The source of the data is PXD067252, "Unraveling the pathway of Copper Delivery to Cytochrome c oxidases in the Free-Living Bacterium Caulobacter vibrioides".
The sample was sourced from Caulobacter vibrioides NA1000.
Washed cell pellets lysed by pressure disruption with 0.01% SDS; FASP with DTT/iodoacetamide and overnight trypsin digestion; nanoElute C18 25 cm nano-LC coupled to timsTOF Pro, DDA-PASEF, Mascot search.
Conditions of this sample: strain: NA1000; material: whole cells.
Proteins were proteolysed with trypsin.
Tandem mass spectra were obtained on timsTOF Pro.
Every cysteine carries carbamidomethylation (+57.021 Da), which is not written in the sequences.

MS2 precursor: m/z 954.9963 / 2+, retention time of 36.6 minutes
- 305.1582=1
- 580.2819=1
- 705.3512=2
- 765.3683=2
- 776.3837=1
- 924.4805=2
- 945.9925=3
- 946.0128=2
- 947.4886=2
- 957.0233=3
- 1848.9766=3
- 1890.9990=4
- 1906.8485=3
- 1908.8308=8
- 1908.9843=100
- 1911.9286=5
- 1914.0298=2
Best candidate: HTNQVANALLAAGLSTGDR (prob. 30%); HTNQVANALIAAGLSTGDR (prob. 30%)
I/L variants: identical fragment masses.
Peaks accounted for for the leading candidate: y7 at 705.3512, y8 at 776.3837, b5 at 580.2819, b7 at 765.3683, p-H2O++ at 945.9925, p at 1908.9843